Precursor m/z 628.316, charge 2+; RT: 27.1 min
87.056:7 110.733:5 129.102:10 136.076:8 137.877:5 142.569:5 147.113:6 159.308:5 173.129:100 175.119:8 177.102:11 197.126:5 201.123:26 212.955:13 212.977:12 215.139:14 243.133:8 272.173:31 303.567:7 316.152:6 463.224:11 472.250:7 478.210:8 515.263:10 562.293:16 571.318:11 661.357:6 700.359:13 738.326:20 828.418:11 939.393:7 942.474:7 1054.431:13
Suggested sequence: ELANQEVAEPR, 0.99
Elemental formula: C52H86N16O20
Monoisotopic mass: 1254.6204 Da
Bond coverage: 7 of 10
From protein: LRR binding FLII interacting protein 1 (LRRFIP1, A0A3Q1MHP5)
Protein positions: 761-771
Taxon: Bos taurus
Neutral mass: 1254.617 Da
Order not shown by the fragments: E1-L2, A3-N4, A8-E9
Marked peaks:
175.119,y1
272.173,y2
472.250,y4
571.318,y5
700.359,y6
828.418,y7
243.133,b2
463.224,y8-NH3++
215.139,a2
87.056,N immonium
Probably co-isolated: SIDSNPYDTDK, charge 2, m/z 627.78; its peaks: y1 147.113, b2 201.123, b3 316.152, y4 478.210, y6 738.326, y9 1054.431

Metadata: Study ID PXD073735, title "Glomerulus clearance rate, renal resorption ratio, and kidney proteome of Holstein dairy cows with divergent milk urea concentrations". Sample source (organism): Bos taurus. Experimental condition: strain: German Holstein; material: kidney cortex and medulla; medium: total mixed ration, 15% crude protein. Proteins were digested with trypsin. For these measurements the instrument was Q Exactive HF.